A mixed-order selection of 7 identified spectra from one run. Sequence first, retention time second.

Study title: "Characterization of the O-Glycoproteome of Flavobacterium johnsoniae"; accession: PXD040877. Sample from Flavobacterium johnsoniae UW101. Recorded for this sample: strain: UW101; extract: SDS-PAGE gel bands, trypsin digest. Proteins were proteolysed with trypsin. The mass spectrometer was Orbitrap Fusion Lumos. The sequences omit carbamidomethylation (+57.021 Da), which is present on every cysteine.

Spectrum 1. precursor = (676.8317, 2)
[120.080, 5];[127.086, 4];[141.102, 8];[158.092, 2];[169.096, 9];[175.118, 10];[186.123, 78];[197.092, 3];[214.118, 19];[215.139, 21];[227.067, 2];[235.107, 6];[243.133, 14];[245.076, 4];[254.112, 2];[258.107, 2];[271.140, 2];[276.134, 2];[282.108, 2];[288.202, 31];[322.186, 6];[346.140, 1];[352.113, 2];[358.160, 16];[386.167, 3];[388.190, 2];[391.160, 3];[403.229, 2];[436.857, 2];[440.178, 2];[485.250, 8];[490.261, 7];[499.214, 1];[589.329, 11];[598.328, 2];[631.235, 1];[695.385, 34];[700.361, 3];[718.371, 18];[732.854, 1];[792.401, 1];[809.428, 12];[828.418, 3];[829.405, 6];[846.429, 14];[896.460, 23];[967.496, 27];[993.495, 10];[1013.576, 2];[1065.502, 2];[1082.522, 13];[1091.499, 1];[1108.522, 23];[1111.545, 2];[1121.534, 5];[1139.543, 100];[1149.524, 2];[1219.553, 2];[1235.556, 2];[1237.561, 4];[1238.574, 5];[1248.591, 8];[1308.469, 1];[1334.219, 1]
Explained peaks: Imm-F at 120.08, y1-NH3 at 158.09, y1 at 175.12, a2 at 186.12, b2-NH3 at 197.09, b2 at 214.12, b3-NH3 at 254.11, b3 at 271.14, y2 at 322.19, b4 at 386.17, b5-NH3 at 440.18, y3 at 485.25, y4 at 598.33, y5 at 695.39, y6-NH3 at 792.40, y6 at 809.43, y7 at 896.46, y8 at 967.50, y9-NH3 at 1065.50, y9 at 1082.52, y10-H2O at 1121.53, y10 at 1139.54
ID: NVGDASNPLYFR
Confidence in the match: high, 99%
Elution time: 37.2 minutes

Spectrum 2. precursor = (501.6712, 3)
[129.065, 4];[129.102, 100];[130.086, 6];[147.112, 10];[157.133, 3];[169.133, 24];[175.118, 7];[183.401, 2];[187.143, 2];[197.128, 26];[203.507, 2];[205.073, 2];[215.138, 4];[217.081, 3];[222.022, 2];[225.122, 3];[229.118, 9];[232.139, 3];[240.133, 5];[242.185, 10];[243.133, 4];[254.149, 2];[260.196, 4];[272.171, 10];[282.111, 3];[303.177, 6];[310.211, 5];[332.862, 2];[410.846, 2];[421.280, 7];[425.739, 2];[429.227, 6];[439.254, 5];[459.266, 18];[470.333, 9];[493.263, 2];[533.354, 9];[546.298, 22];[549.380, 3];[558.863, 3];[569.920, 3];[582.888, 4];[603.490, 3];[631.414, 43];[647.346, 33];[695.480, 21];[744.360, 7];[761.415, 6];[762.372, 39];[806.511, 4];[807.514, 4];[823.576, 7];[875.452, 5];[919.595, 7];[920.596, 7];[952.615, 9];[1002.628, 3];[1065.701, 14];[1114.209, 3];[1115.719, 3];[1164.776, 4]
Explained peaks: y1-H2O at 129.10, y1-NH3 at 130.09, y1 at 147.11, y3++ at 187.14, b2 at 242.19, y2 at 260.20, int. PVI at 310.21, b4-NH3 at 421.28, int. PVIE at 439.25, y4 at 470.33, y9++ at 533.35, y10++ at 582.89, y11++ at 631.41, y6 at 695.48, y7 at 823.58, y8 at 952.62, y9 at 1065.70, y10 at 1164.78
ID: LKPVIEKPKPILK
Confidence in the match: high, 99%
Looks chimeric with: GALDTSGVAGR, charge 2, m/z 502.26; its peaks: b2 at 129.07, y1 at 175.12, y2 at 232.14, y3 at 303.18, y5 at 459.27, y6 at 546.30, y7 at 647.35, y8 at 762.37, y9 at 875.45
Elution time: 25.6 minutes

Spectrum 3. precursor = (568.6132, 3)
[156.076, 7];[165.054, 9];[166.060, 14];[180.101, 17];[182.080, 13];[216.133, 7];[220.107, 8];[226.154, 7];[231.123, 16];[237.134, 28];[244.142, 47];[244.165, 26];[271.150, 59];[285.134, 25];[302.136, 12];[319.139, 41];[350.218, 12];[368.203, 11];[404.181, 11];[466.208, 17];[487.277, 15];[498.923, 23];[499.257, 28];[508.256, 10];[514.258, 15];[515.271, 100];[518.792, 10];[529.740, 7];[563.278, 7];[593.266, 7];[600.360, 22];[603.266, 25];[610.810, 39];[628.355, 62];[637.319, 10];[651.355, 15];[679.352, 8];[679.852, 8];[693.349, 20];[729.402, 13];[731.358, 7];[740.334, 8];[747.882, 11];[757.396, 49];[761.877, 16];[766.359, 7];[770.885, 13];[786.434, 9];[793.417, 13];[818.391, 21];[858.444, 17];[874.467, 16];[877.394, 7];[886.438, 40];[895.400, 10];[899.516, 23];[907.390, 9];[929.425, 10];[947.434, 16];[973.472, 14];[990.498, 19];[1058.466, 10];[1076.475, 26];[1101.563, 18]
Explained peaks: y1 at 182.08, int. SK at 216.13, b2 at 271.15, int. HF at 285.13, y4++ at 302.14, y2 at 319.14, b3 at 368.20, y3 at 466.21, a4 at 487.28, b4 at 515.27, y8-H2O++ at 529.74, a5 at 600.36, y4 at 603.27, b10-H2O++ at 610.81, b5 at 628.36, b11++ at 693.35, a6 at 729.40, y5 at 731.36, b6 at 757.40, b12++ at 761.88, y6 at 818.39, a7 at 858.44, b7 at 886.44, y7-H2O at 929.43, y7 at 947.43, b8 at 973.47, y8-H2O at 1058.47, y8 at 1076.48, b9 at 1101.56
ID: RNPFIEESKHFHY
Confidence in the match: high, 99%
Looks chimeric with: VHITNIDVPK, charge 2, m/z 568.33; its peaks: b2 at 237.13, y2 at 244.17, b3 at 350.22, y7 at 786.43, b7 at 793.42, y8 at 899.52
Elution time: 29.0 minutes

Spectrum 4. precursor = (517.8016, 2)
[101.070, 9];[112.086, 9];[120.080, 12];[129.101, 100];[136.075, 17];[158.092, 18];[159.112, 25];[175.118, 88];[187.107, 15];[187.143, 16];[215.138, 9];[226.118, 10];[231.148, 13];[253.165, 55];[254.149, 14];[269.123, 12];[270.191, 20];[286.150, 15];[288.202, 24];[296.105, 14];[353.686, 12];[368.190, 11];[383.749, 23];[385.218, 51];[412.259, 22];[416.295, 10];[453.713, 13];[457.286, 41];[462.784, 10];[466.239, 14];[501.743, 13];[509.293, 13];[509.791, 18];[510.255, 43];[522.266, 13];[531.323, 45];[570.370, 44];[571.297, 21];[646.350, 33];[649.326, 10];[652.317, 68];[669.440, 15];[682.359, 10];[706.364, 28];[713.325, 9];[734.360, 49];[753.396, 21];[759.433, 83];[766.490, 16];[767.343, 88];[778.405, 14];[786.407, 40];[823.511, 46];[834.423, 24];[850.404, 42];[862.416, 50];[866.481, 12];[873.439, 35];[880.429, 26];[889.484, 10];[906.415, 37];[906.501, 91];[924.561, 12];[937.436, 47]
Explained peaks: Imm-R-NH3 at 112.09, Imm-F at 120.08, y1-H2O at 129.10, y3 at 416.30, precursor-NH3++ at 509.29, y4 at 531.32, y5 at 646.35, y6 at 759.43, y7 at 906.50
ID: KFLDDRLK
Confidence in the match: high, 99%
Looks chimeric with: IRDWYQR, charge 2, m/z 518.77; its peaks: y1 at 175.12, b2 at 270.19, b3 at 385.22, y3 at 466.24, b4 at 571.30, y4 at 652.32, b5 at 734.36, y5 at 767.34, b6 at 862.42
Elution time: 24.8 minutes

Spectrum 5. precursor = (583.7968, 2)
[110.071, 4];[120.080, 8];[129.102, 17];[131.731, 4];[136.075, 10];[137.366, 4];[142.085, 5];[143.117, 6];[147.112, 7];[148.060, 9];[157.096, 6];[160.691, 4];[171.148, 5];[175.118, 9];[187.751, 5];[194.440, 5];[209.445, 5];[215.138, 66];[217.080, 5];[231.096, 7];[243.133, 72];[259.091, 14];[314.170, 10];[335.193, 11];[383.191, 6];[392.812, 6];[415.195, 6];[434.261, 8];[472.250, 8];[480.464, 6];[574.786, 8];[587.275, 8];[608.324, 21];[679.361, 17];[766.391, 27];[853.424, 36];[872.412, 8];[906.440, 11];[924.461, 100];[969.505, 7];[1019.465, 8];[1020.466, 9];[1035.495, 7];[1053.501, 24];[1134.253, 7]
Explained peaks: y1-H2O at 129.10, y1 at 147.11, a2 at 215.14, b2 at 243.13, b3 at 314.17, y3 at 335.19, b4-H2O at 383.19, y4 at 434.26, precursor-H2O++ at 574.79, y6 at 608.32, y7 at 679.36, y8 at 766.39, y9 at 853.42, y10 at 924.46, y11-H2O at 1035.50, y11 at 1053.50
ID: IEASSASSVTSK
Confidence in the match: high, 99%
Elution time: 22.2 minutes

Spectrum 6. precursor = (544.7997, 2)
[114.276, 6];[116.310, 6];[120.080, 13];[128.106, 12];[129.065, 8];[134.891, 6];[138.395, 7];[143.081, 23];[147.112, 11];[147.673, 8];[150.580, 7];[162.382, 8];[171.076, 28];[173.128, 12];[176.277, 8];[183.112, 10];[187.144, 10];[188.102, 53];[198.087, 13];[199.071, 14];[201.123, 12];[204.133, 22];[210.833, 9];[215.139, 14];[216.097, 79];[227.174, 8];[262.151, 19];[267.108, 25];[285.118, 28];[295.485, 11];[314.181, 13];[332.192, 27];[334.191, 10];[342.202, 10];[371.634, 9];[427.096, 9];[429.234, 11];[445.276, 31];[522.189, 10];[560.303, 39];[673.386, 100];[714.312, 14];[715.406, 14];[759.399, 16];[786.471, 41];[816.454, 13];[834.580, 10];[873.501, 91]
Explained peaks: y1 at 147.11, int. SI-CO at 173.13, int. SI-H2O at 183.11, a2 at 188.10, b2-H2O at 198.09, b2-NH3 at 199.07, int. SI at 201.12, y2 at 204.13, b2 at 216.10, int. II at 227.17, b3-H2O at 285.12, y3-H2O at 314.18, y3 at 332.19, int. IID at 342.20, int. SIID at 429.23, y4 at 445.28, y5 at 560.30, y6 at 673.39, y7 at 786.47, y8 at 873.50
ID: NTSIIDLQGK
Confidence in the match: high, 99%
Elution time: 33.1 minutes

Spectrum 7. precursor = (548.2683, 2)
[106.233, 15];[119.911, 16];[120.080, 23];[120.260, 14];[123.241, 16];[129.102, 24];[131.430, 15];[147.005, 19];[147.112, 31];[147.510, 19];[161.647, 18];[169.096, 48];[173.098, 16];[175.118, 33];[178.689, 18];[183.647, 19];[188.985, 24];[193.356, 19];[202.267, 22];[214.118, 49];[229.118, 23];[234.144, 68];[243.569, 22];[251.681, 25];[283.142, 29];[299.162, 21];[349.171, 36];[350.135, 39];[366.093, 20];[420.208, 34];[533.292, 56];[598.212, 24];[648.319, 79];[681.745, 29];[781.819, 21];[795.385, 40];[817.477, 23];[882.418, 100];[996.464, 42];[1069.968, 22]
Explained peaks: Imm-F at 120.08, y1-H2O at 129.10, y1 at 147.11, b2 at 214.12, int. DL at 229.12, y2 at 234.14, b3-H2O at 283.14, y3 at 349.17, int. SFD at 350.14, y4 at 420.21, y5 at 533.29, y6 at 648.32, y7 at 795.39, y8 at 882.42, y9 at 996.46
ID: VNSFDLADSK
Confidence in the match: high, 99%
Elution time: 31.6 minutes